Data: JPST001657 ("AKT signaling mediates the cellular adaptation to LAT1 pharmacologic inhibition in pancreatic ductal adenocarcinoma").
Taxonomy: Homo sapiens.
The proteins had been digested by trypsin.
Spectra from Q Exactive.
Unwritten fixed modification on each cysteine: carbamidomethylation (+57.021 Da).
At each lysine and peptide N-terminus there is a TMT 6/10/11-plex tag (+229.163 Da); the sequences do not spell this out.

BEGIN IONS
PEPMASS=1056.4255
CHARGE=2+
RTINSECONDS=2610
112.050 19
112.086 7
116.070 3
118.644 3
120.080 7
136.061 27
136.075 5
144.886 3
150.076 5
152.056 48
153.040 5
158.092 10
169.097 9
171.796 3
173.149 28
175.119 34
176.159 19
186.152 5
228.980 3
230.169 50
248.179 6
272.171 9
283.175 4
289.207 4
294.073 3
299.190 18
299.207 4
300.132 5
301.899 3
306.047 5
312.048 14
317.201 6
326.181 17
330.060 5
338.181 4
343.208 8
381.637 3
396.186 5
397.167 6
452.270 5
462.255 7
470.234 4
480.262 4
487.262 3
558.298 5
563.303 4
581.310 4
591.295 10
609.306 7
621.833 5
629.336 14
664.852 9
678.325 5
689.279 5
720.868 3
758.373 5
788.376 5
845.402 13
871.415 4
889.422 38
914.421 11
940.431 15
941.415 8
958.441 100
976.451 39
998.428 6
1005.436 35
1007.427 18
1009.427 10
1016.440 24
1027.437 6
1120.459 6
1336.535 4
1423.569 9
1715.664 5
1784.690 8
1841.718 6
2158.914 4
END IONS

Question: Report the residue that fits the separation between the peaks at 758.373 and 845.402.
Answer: Here the gap is 87.029, a match for serine (S) with its residue mass of 87.032.

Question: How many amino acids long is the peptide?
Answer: 17 residues long.

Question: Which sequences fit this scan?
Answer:
1) S(ph)YESSEDCSEAAGSPAR 98%

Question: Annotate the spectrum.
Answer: tag ion (230.169) | y10+ (1005.436) | y1+ (175.119) | precursor-H3PO4++ (1007.427) | y3-NH3+ (326.181) | y7+ (629.336) | y9+ (845.402) | y1-NH3+ (158.092) | b3-H3PO4+ (591.295) | b7-H3PO4+ (1009.427) | y14+ (1423.569) | y3+ (343.208) | b2-H3PO4+ (462.255) | imm. R-NH3 (112.086) | b1+ (397.167) | y11+ (1120.459) | b4-H3PO4+ (678.325) | imm. Y (136.075) | b3+ (689.279) | y6+ (558.298) | y8+ (758.373) | y16+ (1715.664) | y5-NH3+ (470.234) | y13+ (1336.535) | y5+ (487.262)

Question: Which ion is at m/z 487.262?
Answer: The m/z 487.262 peak is y5+, meaning the last 5 residues (GSPAR), charge 1+.

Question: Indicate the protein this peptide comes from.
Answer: RNA demethylase ALKBH5 (ALKBH5, Q6P6C2), residues 371 to 387.